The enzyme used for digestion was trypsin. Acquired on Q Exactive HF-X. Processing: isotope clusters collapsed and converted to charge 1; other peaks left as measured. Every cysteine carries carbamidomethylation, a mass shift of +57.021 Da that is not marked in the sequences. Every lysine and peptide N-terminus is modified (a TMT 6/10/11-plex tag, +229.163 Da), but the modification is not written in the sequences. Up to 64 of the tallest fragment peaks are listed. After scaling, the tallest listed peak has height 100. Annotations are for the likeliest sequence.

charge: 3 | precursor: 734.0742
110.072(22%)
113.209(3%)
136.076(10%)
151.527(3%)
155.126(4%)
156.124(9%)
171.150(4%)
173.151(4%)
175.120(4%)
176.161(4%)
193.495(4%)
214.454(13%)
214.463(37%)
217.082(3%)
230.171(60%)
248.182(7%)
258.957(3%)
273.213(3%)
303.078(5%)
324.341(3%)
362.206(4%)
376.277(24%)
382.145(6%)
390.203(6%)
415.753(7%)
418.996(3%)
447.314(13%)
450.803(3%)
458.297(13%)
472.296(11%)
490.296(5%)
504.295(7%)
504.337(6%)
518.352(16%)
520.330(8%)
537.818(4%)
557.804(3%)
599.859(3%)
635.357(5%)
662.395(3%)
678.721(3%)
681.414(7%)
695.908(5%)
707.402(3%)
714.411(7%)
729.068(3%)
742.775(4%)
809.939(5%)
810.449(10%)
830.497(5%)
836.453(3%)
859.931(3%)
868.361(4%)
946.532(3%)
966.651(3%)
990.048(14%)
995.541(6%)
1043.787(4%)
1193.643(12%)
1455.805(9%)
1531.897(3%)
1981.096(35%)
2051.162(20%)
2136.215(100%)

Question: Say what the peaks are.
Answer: 376.277 [y1 +K], 447.314 [y2 +A], 518.352 [y3 +A], 681.414 [y4 +Y], 995.541 [y7 +GQE], 1193.643 [y9 +PT], 390.203 [b1 +C], 504.295 [b4++ +M[Oxidation]KI], 830.497 [b3-CH4SO], 1455.805 [b9-CH4SO], 362.206 [a1], 136.076 [immonium Y], 230.171 [cleaved tag]

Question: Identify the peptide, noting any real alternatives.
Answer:
1. CM[Oxidation]KIPTGQEYAAK (high)

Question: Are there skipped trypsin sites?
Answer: 1, after K3.

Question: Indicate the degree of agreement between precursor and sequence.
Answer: The error is +0.3 ppm, given a calculated m/z of 734.0740.

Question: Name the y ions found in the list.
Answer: y1, y2, y3, y4, y7 and y9.